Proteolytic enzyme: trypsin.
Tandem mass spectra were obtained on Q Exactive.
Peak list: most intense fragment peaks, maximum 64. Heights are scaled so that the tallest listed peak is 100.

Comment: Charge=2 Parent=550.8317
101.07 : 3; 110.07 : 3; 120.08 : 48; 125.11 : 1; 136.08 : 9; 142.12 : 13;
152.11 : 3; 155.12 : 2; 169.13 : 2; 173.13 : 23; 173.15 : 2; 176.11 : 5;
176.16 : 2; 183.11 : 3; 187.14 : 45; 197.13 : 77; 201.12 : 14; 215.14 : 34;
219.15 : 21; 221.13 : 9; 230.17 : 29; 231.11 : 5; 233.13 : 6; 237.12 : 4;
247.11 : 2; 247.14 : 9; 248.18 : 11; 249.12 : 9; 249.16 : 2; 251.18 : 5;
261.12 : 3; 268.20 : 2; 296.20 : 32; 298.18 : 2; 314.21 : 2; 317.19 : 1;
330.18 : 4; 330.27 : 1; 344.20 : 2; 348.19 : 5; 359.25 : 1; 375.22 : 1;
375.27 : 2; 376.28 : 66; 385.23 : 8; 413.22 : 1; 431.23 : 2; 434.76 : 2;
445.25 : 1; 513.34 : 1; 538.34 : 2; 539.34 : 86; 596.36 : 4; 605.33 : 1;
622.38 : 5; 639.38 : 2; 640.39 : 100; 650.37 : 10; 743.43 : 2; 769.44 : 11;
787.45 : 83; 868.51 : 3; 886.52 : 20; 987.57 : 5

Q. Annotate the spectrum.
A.
ion	m/z
y1 +K(+229.16)	376.28
y2 +Y	539.34
y3 +T	640.39
y4 +F	787.45
y5 +V	886.52
y6 +T	987.57
b2 +IT	215.14
b3 +V	314.21
y1-NH3	359.25
y3-H2O	622.38
y4-H2O	769.44
y4-H2O 2+	385.23
y5-H2O	868.51
y5-H2O 2+	434.76
b2-H2O	197.13
b3-H2O	296.20
a2	187.14
internal TV-CO	173.13
internal TV-H2O	183.11
internal TV	201.12
internal VF-CO	219.15
internal FT-CO	221.13
internal FT-H2O	231.11
internal VF	247.14
internal FT	249.12
internal TVF-H2O	330.18
internal TVF	348.19
imm F	120.08
imm Y	136.08
whole tag	230.17

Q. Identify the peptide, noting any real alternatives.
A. ITVFTYK(+229.16)
Estimated probability: 99%
Competing matches: n/a

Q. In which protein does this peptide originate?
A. Large ribosomal subunit protein bL21 (rplU, Q93EP0), residues 71 to 77.

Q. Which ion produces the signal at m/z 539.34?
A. That's y2 at m/z 539.34, in other words the last 2 residues (YK), charge 1+.

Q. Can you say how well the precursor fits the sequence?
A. theoretical_mz=550.8313; error=+0.7 ppm.

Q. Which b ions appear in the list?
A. b2 and b3.